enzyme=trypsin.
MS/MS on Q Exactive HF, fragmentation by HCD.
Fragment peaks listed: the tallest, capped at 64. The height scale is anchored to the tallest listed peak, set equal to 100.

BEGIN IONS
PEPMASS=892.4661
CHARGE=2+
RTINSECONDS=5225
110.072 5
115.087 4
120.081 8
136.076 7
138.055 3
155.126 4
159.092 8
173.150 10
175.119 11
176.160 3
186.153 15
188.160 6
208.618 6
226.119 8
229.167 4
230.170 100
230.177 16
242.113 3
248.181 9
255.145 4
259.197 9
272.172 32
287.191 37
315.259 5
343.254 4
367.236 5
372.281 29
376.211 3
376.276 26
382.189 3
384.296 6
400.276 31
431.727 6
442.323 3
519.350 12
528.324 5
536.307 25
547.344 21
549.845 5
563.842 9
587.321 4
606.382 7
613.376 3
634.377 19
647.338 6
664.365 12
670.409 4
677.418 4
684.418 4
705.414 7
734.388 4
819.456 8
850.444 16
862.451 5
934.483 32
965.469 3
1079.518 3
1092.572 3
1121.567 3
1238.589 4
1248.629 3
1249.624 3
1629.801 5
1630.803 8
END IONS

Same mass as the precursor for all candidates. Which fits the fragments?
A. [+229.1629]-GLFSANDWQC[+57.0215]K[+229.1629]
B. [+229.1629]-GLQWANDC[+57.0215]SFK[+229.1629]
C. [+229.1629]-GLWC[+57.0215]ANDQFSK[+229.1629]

A
Matched b and y ions per candidate: 14 for A, 4 for B and 3 for C.

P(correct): 0.99
Marked peaks: {"376.28": "y1", "536.31": "y2", "664.37": "y3", "850.44": "y4", "965.47": "y5", "1079.52": "y6", "287.19": "b1", "400.28": "b2", "547.34": "b3", "634.38": "b4", "705.41": "b5", "819.46": "b6", "934.48": "b7", "1248.63": "b9", "647.34": "y3-NH3", "259.20": "a1", "372.28": "a2", "519.35": "a3", "606.38": "a4", "677.42": "a5", "120.08": "immonium F", "159.09": "immonium W", "230.17": "tag ion", "1249.62": "b9 M+1"}